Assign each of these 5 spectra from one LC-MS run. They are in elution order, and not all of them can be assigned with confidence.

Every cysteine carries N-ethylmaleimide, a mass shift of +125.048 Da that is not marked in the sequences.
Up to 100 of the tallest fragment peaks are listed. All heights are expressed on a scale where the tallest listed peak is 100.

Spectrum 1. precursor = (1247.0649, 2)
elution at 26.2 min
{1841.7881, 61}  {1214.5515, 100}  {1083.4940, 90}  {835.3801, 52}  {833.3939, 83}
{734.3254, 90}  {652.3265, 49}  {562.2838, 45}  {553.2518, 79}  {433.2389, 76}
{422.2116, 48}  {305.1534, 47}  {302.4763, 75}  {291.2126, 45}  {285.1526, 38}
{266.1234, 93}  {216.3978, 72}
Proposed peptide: HQGVMVGMGQKDCYVGDEAQSK as its M+1 isotope
Conf.: probable
Chemical formula: C103H162N30O36S3; Calculated mass: 2491.0930 Da; Measured neutral mass: 2492.115 Da (M+1 peak)
Peak assignments:
- b2, 266.1234
- internal QGV, 285.1526
- b4, 422.2116
- y4, 433.2389
- b5, 553.2518
- y5, 562.2838
- b6, 652.3265
- y7, 734.3254
- y8, 833.3939

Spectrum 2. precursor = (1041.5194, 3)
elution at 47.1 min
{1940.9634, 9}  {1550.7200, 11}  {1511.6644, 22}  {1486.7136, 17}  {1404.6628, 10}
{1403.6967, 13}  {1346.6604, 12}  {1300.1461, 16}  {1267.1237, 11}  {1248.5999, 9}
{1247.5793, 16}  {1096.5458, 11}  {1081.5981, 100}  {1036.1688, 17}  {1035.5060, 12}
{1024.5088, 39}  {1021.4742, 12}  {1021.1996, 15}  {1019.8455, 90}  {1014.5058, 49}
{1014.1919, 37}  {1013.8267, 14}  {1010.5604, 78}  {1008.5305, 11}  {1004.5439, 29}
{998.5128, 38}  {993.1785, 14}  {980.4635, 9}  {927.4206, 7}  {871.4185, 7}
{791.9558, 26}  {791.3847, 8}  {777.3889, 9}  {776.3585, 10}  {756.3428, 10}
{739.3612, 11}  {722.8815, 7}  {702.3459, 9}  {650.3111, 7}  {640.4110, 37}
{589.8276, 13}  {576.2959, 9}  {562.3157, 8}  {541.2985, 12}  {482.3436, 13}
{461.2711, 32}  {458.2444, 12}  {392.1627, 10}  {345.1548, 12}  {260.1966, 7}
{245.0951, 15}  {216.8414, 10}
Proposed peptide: RVIISTPSADAPMFVMGVNHEKYDNSLK as its M+3 isotope
Conf.: likely
Alternative assignments: RVIISTPSADAPMFVMGVN(deam)HEKYDNSLK as its M+2 isotope, unlikely
Either deamidation, or the instrument picked a heavier isotope.
Measured neutral mass: 3121.536 Da (M+3 peak)
Peak assignments, assuming the first:
- y2, 260.1966
- y4, 461.2711
- b4, 482.3436
- y5, 576.2959
- y12^2+, 702.3459
- y6, 739.3612
- y11, 1346.6604
- y12, 1403.6967

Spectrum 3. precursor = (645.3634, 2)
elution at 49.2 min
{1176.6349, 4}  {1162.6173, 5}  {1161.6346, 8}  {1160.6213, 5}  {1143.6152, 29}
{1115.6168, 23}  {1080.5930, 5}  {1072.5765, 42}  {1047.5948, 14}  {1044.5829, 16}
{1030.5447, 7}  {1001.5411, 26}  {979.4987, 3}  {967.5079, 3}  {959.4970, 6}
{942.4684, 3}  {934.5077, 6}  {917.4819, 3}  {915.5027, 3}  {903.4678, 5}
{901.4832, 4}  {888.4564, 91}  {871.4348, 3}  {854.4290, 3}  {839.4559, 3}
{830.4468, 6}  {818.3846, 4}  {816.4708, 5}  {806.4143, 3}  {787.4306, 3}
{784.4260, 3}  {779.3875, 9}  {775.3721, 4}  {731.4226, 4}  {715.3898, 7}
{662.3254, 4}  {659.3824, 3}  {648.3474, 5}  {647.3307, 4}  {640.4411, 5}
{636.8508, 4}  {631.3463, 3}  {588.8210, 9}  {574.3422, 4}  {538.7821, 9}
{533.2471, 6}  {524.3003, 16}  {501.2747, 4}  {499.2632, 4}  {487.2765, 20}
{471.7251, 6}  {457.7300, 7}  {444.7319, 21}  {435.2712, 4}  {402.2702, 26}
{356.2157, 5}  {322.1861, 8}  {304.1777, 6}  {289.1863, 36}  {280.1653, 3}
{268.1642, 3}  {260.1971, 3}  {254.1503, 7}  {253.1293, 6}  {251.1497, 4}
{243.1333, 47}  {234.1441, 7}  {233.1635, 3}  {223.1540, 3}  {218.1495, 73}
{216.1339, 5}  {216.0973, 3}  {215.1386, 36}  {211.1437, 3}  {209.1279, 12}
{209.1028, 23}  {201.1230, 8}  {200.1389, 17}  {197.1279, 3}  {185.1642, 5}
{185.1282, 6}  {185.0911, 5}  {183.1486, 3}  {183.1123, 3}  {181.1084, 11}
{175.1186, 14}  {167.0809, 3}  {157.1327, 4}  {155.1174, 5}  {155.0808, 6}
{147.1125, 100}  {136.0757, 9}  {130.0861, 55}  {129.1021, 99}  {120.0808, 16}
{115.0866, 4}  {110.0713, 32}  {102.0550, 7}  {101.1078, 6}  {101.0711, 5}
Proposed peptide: LELFRNDIAAK
Conf.: confident
Chemical formula: C58H96N16O17; Calculated mass: 1288.7139 Da; Measured neutral mass: 1288.712 Da; Specificity: one end was not made by the enzyme
Peak assignments:
- immonium K, 101.1078
- immonium E, 102.0550
- immonium F, 120.0808
- y1-H2O, 129.1021
- y1-NH3, 130.0861
- y1, 147.1125
- internal IA-CO, 157.1327
- internal IA, 185.1282
- y2-H2O, 200.1389
- y2-NH3, 201.1230
- a2, 215.1386
- y2, 218.1495
- b2, 243.1333
- y3, 289.1863
- internal FR, 304.1777
- b3, 356.2157
- y4, 402.2702
- b7^2+, 444.7319
- internal RNDI, 499.2632
- b8^2+, 501.2747
- y9^2+, 524.3003
- internal FRND, 533.2471
- y10^2+, 588.8210
- y6, 631.3463
- p-NH3^2+, 636.8508
- b5, 659.3824
- b7-NH3, 871.4348
- b7, 888.4564
- y8-NH3, 917.4819
- y8, 934.5077
- b8, 1001.5411
- a9, 1044.5829
- y9, 1047.5948
- b9, 1072.5765
- a10, 1115.6168
- b10, 1143.6152
- y10, 1176.6349

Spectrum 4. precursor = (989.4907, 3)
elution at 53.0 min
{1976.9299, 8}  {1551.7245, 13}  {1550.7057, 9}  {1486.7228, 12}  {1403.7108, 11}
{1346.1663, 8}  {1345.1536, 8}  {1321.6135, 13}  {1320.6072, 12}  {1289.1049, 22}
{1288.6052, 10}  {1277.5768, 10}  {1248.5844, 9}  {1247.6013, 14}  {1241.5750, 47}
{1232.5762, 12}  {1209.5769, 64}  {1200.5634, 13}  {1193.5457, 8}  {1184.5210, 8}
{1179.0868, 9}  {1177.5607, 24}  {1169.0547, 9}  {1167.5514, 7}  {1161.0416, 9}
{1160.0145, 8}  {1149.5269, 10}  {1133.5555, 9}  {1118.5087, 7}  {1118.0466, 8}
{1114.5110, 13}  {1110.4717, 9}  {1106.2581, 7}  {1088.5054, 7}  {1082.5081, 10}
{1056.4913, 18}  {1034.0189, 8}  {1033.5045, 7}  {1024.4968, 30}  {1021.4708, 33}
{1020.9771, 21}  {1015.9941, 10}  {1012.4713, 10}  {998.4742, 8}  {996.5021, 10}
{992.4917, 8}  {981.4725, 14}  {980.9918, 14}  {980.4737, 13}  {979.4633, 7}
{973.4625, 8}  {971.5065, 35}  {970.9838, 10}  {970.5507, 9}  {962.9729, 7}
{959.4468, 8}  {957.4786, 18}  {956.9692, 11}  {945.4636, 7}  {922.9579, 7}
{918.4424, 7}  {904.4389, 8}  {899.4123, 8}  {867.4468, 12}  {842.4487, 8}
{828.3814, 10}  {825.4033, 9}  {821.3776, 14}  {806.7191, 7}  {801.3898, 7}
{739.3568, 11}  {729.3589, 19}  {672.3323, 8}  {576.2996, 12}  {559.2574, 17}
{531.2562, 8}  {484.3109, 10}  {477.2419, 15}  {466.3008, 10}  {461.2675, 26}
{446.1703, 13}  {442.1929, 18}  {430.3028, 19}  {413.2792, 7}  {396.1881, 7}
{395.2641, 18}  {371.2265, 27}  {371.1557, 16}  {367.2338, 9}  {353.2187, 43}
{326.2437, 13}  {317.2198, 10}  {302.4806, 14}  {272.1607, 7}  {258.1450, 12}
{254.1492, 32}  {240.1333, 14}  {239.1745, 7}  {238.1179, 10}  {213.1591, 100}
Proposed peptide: VIISTPSADAPMFVMGVNHEKYDNSLK as its M+3 isotope
Conf.: possible
Alternative assignments: VIISTPSADAPMFVMGVN(deam)HEKYDNSLK as its M+2 isotope, unlikely
Either deamidation, or the instrument picked a heavier isotope.
Measured neutral mass: 2965.450 Da (M+3 peak)
Peak assignments, assuming the first:
- b2, 213.1591
- b3, 326.2437
- b4-H2O, 395.2641
- b4, 413.2792
- y4, 461.2675
- y5, 576.2996
- y6, 739.3568
- y7, 867.4468
- y8-NH3, 979.4633
- y8-NH3 iso1, 980.4737
- y8-NH3 iso2, 981.4725
- y8, 996.5021
- y9, 1133.5555
- y10, 1247.6013
- y12, 1403.7108

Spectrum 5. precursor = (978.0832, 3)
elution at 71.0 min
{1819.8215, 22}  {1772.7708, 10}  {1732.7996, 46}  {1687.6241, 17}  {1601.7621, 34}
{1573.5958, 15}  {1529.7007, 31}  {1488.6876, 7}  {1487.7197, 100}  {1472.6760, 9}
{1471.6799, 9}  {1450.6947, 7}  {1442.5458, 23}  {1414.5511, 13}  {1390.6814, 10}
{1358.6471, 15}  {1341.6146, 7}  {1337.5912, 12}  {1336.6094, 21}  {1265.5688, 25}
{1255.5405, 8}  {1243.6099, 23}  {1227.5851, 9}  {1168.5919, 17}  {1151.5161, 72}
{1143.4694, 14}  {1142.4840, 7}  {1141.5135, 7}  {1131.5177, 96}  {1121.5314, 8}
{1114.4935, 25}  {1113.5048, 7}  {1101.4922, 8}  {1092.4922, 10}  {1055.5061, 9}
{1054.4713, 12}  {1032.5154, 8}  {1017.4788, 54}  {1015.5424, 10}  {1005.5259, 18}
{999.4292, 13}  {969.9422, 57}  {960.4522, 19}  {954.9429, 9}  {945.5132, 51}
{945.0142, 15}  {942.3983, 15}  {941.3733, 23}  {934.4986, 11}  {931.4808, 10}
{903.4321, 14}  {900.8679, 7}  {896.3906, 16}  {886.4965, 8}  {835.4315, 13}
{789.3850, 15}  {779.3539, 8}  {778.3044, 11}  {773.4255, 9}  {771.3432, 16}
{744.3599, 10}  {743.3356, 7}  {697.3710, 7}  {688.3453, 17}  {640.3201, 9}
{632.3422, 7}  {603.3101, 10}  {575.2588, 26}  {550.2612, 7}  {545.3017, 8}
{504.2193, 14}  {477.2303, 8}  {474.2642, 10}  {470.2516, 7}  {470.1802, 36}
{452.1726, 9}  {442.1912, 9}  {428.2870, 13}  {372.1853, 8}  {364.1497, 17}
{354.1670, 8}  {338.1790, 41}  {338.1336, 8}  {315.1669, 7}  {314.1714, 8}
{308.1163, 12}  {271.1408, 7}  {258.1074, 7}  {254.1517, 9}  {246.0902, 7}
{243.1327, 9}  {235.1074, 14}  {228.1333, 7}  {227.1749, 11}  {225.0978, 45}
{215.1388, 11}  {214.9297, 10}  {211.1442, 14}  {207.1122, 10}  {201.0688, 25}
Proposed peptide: SCREGICGSCAMNINGGNTLACTR as its M+1 isotope
Conf.: confident
Chemical formula: C116H187N37O42S5; Calculated mass: 2930.2238 Da; Measured neutral mass: 2931.228 Da (M+1 peak)
Peak assignments:
- y3, 504.2193
- y4, 575.2588
- y5, 688.3453
- b6, 771.3432
- y6, 789.3850
- b14^2+, 900.8679
- y7, 903.4321
- y8, 960.4522
- y9, 1017.4788
- y10-H2O, 1113.5048
- y10-NH3, 1114.4935
- y10, 1131.5177
- b9, 1143.4694
- y11-NH3, 1227.5851
- y12-NH3, 1341.6146
- y12, 1358.6471
- a11, 1414.5511
- b11, 1442.5458
- y13-H2O, 1471.6799
- y13-NH3, 1472.6760
- b12, 1573.5958
- b13, 1687.6241

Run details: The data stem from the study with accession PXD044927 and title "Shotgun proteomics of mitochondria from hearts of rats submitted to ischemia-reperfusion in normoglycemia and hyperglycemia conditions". Species: Rattus norvegicus. The sample: material: cardiac mitochondria; treatment: ex vivo ischemia-reperfusion; medium: hyperglycemic Krebs-Henseleit buffer. The protease here was trypsin. The mass spectrometer was Q Exactive HF.